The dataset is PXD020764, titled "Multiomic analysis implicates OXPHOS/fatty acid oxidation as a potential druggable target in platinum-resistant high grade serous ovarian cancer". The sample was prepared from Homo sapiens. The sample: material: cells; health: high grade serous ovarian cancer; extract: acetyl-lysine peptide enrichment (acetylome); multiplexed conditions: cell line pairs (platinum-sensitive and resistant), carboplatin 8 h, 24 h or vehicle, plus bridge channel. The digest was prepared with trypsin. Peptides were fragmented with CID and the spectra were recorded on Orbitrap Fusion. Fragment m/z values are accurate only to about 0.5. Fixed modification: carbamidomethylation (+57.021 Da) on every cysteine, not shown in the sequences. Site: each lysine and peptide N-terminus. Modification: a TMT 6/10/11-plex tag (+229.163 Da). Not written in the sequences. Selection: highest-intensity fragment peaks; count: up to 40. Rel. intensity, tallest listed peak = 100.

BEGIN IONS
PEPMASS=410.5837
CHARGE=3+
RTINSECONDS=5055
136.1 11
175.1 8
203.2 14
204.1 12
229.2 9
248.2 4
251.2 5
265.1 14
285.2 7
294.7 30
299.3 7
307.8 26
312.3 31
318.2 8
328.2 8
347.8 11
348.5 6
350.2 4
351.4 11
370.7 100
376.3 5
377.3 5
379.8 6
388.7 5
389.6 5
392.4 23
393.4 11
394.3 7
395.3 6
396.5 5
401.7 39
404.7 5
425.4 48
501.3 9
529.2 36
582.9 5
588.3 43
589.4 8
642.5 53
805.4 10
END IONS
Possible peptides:
#1 LWIYLHR (0.99)
Molecular formula: C58[13C]4H93N14[15N]O11
Precursor error: +0.7 ppm
Explained intensity: 48%
Backbone bonds with an ion: 5 of 6
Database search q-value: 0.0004
Source protein: Nuclear factor related to kappa-B-binding protein (NFRKB, Q6P4R8)
Residues: 646-652
Precursor neutral mass: 1228.729 Da
Peak assignments: 175.1 -> y1+ | 312.3 -> y2+ | 425.4 -> y3+ | 588.3 -> y4+ | 294.7 -> y4++ | 351.4 -> y5++ | 529.2 -> b2+ | 265.1 -> b2++ | 642.5 -> b3+ | 805.4 -> b4+ | 501.3 -> a2+ | 404.7 -> p-H2O+++ | 136.1 -> imm Y | 589.4 -> y4+ 13C